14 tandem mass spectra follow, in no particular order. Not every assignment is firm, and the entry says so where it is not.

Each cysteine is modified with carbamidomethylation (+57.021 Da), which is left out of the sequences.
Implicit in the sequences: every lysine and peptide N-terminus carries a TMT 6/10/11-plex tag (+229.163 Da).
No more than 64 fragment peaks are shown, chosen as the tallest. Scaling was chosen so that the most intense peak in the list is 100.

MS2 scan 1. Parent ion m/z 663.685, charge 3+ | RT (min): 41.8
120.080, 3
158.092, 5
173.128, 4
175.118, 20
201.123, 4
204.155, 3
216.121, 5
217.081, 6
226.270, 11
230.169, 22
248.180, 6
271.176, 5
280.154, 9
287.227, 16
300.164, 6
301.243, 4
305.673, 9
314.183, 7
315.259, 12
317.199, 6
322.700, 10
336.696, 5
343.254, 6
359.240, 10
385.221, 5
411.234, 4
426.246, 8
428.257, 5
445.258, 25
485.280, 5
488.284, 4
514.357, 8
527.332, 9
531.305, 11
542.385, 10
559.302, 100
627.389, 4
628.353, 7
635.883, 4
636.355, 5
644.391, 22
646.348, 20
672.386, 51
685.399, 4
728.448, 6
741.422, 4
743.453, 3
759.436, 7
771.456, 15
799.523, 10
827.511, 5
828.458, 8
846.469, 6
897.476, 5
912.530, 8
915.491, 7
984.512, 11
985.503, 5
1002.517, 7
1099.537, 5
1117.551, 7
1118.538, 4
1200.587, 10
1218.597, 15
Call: SQNIVTDSS[Dehydrated]SLSAEAIR (toss-up) or SQNIVTDSSS[Dehydrated]LSAEAIR (long shot)
The doubt is over which residue is modified.
Explained peaks, assuming the first: b3 (559.302); b4 (672.386); b2 (445.258); a4 (644.391); whole tag (230.169); y1 (175.118); y6 (646.348); y12 (1218.597); b5 (771.456); y10-H2O (984.512); a3 (531.305); y3 (359.240); y12-H2O (1200.587); y8-H2O (828.458); y9 (915.491); y7 (759.436); y10 (1002.517); y11 (1117.551); y8 (846.469); int(TD) (217.081); b1 (317.199); y9-H2O (897.476); y1-NH3 (158.092); y10-NH3 (985.503); y11-H2O (1099.537); y2-NH3 (271.176); y4 (488.284); int(VT) (201.123); y7-H2O (741.422); int(VT-CO) (173.128)

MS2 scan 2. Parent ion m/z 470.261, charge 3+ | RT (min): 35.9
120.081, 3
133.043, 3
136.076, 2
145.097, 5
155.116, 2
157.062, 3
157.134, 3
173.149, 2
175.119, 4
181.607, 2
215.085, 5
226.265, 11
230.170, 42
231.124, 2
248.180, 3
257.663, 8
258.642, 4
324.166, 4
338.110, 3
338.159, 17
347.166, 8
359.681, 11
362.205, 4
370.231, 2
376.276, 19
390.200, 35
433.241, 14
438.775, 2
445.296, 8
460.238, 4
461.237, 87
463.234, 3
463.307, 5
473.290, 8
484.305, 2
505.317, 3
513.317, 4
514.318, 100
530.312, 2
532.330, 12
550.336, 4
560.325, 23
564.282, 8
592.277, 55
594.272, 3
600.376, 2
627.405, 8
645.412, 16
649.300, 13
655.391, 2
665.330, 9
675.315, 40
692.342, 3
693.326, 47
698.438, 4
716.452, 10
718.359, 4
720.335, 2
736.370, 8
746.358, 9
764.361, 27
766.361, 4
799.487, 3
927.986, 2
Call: not identified

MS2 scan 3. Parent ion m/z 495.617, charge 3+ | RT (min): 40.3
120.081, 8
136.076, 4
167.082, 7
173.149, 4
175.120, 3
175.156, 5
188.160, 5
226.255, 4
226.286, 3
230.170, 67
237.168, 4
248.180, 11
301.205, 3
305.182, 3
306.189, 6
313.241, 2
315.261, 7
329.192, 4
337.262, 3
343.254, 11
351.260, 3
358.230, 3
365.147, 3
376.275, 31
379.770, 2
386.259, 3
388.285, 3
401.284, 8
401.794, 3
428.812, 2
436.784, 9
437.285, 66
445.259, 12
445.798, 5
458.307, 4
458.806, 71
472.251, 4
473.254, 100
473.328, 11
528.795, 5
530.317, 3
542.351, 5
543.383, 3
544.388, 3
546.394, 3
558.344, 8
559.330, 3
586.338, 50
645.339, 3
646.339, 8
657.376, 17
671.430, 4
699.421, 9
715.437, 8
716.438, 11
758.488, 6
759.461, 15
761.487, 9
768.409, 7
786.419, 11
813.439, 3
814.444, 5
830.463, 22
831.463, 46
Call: AGDLLEDS[Dehydrated]PK (very likely)
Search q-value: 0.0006
Explained peaks: b3 (473.254); whole tag (230.170); b4 (586.338); y1 (376.275); y4 (657.376); a3 (445.259); y5 (786.419); y2 (473.328); b5 (699.421); a4 (558.344); y5-H2O (768.409); y3 (542.351); y2++ (237.168); a5 (671.430); y4++ (329.192); b1 (301.205); b2 (358.230)

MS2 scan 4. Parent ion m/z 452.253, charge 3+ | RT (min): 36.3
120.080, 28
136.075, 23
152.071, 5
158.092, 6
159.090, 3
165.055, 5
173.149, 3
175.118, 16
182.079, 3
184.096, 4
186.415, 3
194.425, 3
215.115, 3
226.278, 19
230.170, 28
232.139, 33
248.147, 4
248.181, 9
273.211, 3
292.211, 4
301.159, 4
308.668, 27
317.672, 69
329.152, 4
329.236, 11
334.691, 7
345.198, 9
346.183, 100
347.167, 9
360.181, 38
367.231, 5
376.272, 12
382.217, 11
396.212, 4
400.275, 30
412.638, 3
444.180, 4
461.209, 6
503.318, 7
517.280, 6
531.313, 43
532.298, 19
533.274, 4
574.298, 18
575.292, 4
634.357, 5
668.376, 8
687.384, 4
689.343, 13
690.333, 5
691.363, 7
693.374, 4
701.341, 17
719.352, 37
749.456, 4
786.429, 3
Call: VAMHILN[Deamidated]NGR (likely) or VAMHILNN[Deamidated]GR (long shot)
The doubt is over which residue is modified.
Explained peaks, assuming the first: y3 (346.183); b3 (531.313); y2 (232.139); b2 (400.275); whole tag (230.170); y5 (574.298); y1 (175.118); b1 (329.236); b4 (668.376); b4++ (334.691); a3 (503.318); y4 (461.209); y1-NH3 (158.092); y3-NH3 (329.152); y6 (687.384); y4-NH3 (444.180); y2-NH3 (215.115)

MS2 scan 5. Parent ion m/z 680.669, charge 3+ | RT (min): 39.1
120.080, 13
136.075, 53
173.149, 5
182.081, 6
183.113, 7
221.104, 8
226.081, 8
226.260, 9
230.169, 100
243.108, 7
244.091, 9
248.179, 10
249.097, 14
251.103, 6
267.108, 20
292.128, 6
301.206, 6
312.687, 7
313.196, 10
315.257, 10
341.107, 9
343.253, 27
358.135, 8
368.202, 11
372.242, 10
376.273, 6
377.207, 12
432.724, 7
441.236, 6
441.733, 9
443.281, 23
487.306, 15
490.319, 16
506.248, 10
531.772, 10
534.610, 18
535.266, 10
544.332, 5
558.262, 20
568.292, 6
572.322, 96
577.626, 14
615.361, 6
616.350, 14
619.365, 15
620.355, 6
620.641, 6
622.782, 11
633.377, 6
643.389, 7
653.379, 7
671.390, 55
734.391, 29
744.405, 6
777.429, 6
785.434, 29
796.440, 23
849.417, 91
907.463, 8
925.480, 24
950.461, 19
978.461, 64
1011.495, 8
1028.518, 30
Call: LFEDDEHEKEQY (near certain)
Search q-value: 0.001
Termini: one end was not made by the enzyme
Explained peaks: whole tag (230.169); b5 (849.417); b6 (978.461); imm. Y (136.075); b4 (734.391); b1 (343.253); y5 (925.480); y4 (796.440); b7++ (558.262); a6 (950.461); b2 (490.319); b3 (619.365); int(EKE) (616.350); imm. F (120.080); b8++ (622.782); a1 (315.257); y6++ (531.772); y5-H2O (907.463); int(EKEQ) (744.405); y1 (182.081); y2-H2O (292.128); int(KEQ) (615.361)

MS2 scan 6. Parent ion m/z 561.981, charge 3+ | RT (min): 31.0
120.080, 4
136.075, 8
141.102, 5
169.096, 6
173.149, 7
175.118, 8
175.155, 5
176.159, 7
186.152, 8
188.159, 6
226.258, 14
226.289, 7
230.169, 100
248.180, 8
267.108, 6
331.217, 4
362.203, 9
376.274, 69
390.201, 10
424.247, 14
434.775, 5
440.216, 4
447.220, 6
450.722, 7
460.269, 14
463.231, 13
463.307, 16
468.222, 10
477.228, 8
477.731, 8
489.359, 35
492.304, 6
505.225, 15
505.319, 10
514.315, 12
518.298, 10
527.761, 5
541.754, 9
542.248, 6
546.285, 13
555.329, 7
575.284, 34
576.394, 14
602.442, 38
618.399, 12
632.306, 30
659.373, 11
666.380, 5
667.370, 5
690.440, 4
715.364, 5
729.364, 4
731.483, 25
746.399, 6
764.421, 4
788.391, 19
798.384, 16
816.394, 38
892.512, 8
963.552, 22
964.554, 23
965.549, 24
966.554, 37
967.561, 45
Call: TEN[Deamidated]GPSHELLK (near certain)
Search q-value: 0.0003
Explained peaks: whole tag (230.169); y1 (376.274); y3 (602.442); b6 (816.394); y2 (489.359); b3 (575.284); b4 (632.306); y4 (731.483); b6-H2O (798.384); b7-H2O++ (468.222); y7-NH3++ (518.298); b8++ (541.754); b7++ 13C (477.731); b7++ (477.228); y8++ (555.329); y5++ (434.775); b1 (331.217); b5 (729.364)

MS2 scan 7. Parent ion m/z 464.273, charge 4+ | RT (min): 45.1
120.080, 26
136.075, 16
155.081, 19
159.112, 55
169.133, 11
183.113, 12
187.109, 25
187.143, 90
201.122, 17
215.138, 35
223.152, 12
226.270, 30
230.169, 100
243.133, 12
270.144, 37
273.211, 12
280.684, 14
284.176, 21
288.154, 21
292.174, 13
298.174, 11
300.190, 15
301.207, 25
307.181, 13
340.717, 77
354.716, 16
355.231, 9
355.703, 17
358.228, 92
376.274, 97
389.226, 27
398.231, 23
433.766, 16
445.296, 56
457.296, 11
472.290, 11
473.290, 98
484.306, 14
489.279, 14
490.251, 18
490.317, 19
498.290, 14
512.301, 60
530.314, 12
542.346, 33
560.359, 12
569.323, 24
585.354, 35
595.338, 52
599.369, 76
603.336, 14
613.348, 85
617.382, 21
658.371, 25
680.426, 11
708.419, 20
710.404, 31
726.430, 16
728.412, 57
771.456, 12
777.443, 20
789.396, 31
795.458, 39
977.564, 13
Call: unidentified

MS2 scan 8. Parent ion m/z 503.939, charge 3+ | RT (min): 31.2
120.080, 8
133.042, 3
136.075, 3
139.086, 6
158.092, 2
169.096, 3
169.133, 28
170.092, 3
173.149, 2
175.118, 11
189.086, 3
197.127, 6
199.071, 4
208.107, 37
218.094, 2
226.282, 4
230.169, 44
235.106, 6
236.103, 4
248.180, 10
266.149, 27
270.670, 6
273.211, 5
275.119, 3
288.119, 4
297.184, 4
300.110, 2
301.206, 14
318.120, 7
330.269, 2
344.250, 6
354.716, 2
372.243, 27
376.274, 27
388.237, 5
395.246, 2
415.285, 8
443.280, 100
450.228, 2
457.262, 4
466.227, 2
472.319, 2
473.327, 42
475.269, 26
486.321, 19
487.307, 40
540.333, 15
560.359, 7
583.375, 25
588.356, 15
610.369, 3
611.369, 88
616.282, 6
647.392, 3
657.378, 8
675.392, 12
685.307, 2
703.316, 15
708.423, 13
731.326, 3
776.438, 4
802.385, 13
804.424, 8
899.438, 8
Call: AAAPAPVSE[Dehydrated]AVCR (toss-up) or AAAPAPVS[Dehydrated]EAVCR (toss-up)
The doubt is over which residue is modified.
Explained peaks, assuming the first: b3 (443.280); b5 (611.369); whole tag (230.169); int(PV-CO) (169.133); b2 (372.243); int(PAP) (266.149); a5 (583.375); y6 (703.316); b4 (540.333); b1 (301.206); y7 (802.385); b6 (708.423); y1 (175.118); y8 (899.438); a3 (415.285); y2-NH3 (318.120); y5 (616.282); a2 (344.250); int(PV) (197.127); a1 (273.211); int(SE[Dehydrated]) (199.071); imm. C(cam) (133.042); int(AP) (169.096); int(PVSE[Dehydrated]A) (466.227); y1-NH3 (158.092); y6-H2O (685.307)

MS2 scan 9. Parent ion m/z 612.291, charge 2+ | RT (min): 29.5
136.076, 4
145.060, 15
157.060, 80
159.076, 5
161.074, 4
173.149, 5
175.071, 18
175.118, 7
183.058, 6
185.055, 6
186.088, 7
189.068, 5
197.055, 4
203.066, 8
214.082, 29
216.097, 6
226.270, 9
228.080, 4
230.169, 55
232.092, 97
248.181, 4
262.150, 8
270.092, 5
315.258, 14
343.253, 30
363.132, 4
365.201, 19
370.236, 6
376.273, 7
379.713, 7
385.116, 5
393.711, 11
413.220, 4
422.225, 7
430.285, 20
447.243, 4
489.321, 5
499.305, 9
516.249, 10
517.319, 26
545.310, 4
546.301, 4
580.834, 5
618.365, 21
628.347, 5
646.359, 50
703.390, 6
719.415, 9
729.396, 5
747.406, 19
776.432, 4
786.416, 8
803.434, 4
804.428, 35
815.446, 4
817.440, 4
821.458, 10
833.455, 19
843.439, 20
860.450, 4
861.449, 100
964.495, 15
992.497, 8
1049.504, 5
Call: LSSETGGMGS[Dehydrated]S (toss-up) or LSSETGGMGSS[Dehydrated] (toss-up)
The doubt is over which residue is modified.
Explained peaks, assuming the first: b7 (861.449); y3 (232.092); y2-H2O (157.060); whole tag (230.169); b4 (646.359); b6 (804.428); b1 (343.253); y3-H2O (214.082); b3 (517.319); a4 (618.365); b7-H2O (843.439); b2 (430.285); b5 (747.406); a7 (833.455); y2 (175.071); a8 (964.495); a1 (315.258); a5 (719.415); b3-H2O (499.305); b8 (992.497); b6-H2O (786.416); int(TGG) (216.097); int(GM) (189.068); b4-H2O (628.347); b5-H2O (729.396); a3 (489.321); int(TG) (159.076); b9 (1049.504); a6 (776.432); int(GM-CO) (161.074); y4 (363.132)

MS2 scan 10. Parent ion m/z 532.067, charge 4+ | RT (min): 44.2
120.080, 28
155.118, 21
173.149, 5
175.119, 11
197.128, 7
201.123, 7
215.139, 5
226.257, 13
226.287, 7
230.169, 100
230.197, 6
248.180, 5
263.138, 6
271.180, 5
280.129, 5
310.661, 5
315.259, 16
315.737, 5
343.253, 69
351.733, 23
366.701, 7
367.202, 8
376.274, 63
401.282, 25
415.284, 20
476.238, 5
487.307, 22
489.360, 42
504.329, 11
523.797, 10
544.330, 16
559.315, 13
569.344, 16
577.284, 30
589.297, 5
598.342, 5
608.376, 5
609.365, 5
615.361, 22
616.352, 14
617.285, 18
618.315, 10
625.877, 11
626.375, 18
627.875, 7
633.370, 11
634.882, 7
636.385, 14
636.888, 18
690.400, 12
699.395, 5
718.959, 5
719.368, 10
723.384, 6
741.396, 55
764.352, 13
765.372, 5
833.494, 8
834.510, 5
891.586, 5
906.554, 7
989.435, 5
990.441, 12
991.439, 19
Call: LPEGDLGKE[Dehydrated]IEQK (likely) or LPEGDLGKEIE[Dehydrated]QK (long shot)
The doubt is over which residue is modified.
Explained peaks, assuming the first: whole tag (230.169); b1 (343.253); y1 (376.274); b5 (741.396); y3-H2O (615.361); y2-NH3 (487.307); y7++ 13C (636.888); b4 (626.375); b3 (569.344); a1 (315.259); y3-NH3 (616.352); y7++ (636.385); b9++ (690.400); b8-H2O++ (625.877); y2 (504.329); y3 (633.370); b8++ (634.882); y7-NH3++ (627.875); b5-H2O (723.384)

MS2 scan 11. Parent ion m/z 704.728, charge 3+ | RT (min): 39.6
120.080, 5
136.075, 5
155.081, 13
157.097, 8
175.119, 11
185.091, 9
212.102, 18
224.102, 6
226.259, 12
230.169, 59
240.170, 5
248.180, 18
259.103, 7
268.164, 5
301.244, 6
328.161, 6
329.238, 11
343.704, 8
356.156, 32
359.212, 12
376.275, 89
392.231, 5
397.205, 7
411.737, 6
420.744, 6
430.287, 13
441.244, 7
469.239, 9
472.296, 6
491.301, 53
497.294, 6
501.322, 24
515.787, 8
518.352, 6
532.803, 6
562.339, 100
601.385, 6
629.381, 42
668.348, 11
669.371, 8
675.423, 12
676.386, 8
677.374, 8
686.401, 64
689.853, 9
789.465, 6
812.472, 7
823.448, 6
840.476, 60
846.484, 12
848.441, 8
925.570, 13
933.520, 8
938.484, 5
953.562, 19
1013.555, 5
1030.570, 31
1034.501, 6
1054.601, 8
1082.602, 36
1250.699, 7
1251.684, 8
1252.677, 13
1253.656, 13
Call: VTAQGPGLEPSGNIAN[Deamidated]K (near certain)
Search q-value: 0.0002
Explained peaks: y3 (562.339); y1 (376.275); b5 (686.401); b7 (840.476); whole tag (230.169); y2 (491.301); b4 (629.381); b9 (1082.602); int(PSGN) (356.156); y8 (1030.570); b3 (501.322); b8 (953.562); int(GPG) (212.102); a8 (925.570); b2 (430.287); int(GP) (155.081); y6 (846.484); y4 (675.423); b1 (329.238); int(PSGNI) (469.239); int(PS) (185.091); a9 (1054.601); y8++ (515.787); int(PS-CO) (157.097); y7 (933.520); b5-NH3 (669.371); int(SGN) (259.103); int(PGLE) (397.205); y5 (789.465); a4 (601.385); a1 (301.244); b7-NH3 (823.448); int(PGL) (268.164)

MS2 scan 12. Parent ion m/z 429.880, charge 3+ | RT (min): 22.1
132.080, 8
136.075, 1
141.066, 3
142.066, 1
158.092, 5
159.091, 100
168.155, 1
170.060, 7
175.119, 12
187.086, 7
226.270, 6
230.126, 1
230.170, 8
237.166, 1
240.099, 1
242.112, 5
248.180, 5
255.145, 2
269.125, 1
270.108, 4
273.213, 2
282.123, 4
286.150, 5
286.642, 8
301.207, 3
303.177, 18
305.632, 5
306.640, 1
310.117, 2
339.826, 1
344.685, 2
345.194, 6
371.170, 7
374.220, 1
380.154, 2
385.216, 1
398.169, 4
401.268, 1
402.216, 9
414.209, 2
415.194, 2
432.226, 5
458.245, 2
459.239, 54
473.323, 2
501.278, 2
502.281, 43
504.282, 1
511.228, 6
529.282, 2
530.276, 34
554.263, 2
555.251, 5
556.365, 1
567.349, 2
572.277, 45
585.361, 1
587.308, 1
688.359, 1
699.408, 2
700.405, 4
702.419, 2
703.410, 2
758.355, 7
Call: DGGAWGT[Dehydrated]EQR (likely) or DGGAWGTE[Dehydrated]QR (long shot)
The doubt is over which residue is modified.
Explained peaks, assuming the first: imm. W (159.091); b3 (459.239); y5 (572.277); a4 (502.281); b4 (530.276); y2 (303.177); y1 (175.119); b2 (402.216); y5++ (286.642); whole tag (230.170); y6-NH3++ (371.170); y6 (758.355); b1 (345.194); y5-NH3 (555.251); y1-NH3 (158.092); y2-NH3 (286.150); int(GT[Dehydrated]E) (270.108); int(GT[Dehydrated]EQ) (398.169); int(GT[Dehydrated]) (141.066); y3-H2O (414.209); y5-H2O (554.263); a2 (374.220)

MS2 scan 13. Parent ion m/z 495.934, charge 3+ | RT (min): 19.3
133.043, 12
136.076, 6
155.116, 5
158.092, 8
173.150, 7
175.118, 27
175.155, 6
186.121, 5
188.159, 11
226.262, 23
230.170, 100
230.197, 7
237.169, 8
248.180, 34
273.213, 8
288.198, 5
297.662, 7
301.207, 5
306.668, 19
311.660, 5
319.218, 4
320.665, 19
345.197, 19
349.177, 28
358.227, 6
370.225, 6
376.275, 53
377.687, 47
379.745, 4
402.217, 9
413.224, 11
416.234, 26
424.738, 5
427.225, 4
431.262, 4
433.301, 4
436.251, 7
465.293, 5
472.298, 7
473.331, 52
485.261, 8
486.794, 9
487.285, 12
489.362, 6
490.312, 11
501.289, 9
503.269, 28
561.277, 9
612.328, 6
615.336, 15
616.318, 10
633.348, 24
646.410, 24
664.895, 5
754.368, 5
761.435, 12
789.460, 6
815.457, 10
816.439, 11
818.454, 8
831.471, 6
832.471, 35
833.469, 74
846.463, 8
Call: AN[Deamidated]SHGGVCPK (near certain)
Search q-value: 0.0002
Explained peaks: whole tag (230.170); y1 (376.275); y2 (473.331); b6++ (377.687); b3 (503.269); b5++ (349.177); b2 (416.234); y3 (633.348); b4++ (320.665); imm. C(cam) (133.043); b3-H2O (485.261); y6 (846.463); y2++ (237.169); a1 (273.213); y5 (789.460); b6 (754.368); b4-H2O++ (311.660); b1 (301.207); b7++ (427.225)

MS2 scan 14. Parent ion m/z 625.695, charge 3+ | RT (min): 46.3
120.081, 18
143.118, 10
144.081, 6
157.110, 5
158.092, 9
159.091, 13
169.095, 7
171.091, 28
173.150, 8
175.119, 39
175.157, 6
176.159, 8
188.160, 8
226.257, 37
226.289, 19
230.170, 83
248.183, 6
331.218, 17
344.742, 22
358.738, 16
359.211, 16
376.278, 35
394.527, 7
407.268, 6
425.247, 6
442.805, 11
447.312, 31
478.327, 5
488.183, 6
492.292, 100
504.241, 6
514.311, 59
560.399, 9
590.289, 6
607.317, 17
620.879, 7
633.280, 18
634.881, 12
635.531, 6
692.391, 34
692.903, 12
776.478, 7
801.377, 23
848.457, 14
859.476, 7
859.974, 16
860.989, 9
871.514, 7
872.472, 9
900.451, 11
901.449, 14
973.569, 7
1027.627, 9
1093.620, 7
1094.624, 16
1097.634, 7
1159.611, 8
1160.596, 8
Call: EKPVDLQN[Deamidated]FGLR (near certain)
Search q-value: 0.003
Explained peaks: y4 (492.292); whole tag (230.170); b5++ (514.311); y1 (175.119); b8++ (692.391); imm. F (120.081); y5 (607.317); a1 (331.218); b1 (359.211); b2++ (358.738); y7 (848.457); b7++ (634.881); y1-NH3 (158.092); b5 (1027.627); y10 (1159.611); y5-NH3 (590.289); int(LQN[Deamidated]F) (504.241); b3++ (407.268); y1-H2O (157.110)

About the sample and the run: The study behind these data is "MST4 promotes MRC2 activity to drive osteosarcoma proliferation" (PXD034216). The sample was obtained from Homo sapiens. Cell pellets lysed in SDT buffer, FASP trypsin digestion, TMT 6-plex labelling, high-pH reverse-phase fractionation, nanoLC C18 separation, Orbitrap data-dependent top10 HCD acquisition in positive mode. The sample: strain: SaOS-2; material: osteosarcoma cells; tmt mix: MST4 overexpression and empty vector control, three replicates each. The proteins had been digested by trypsin. Acquired on Orbitrap Fusion with HCD.